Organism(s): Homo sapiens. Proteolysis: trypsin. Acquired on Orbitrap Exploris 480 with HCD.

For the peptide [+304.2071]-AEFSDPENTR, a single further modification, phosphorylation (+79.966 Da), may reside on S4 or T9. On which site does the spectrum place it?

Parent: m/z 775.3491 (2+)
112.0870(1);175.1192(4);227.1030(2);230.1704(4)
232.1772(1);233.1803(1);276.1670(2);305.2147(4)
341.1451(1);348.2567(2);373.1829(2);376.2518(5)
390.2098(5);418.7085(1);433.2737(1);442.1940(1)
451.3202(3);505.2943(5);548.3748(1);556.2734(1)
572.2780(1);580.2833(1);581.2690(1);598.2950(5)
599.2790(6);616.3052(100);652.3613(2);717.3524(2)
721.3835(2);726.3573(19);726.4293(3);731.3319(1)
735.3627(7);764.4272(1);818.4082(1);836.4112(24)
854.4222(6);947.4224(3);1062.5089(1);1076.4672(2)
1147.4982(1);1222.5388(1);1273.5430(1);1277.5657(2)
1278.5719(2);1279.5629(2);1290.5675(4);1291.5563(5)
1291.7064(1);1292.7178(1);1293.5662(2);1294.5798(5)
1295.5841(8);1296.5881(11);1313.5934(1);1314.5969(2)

The signal assigned to y2 at 276.1670, y3 at 390.2098 and y5 at 616.3052 is compatible with S4 and not with T9. S4 is the modified position, so the peptide reads [+304.2071]-AEFS[+79.9663]DPENTR.

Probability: 0.99
Labelled peaks: 112.09 -> immonium R-NH3, 175.12 -> y1, 227.10 -> PE internal, 276.17 -> y2, 305.21 -> tag ion, 341.15 -> PEN internal, 348.26 -> a1, 373.18 -> y3-NH3, 376.25 -> b1, 390.21 -> y3, 442.19 -> PENT internal, 505.29 -> b2, 598.30 -> y5-H2O, 599.28 -> y5-NH3, 616.31 -> y5, 652.36 -> b3, 721.38 -> b4-H3PO4, 726.36 -> parent-H3PO4²⁺, 731.33 -> y6, 836.41 -> b5-H3PO4, 947.42 -> y8-H3PO4, 1062.51 -> b7-H3PO4, 1076.47 -> y9-H3PO4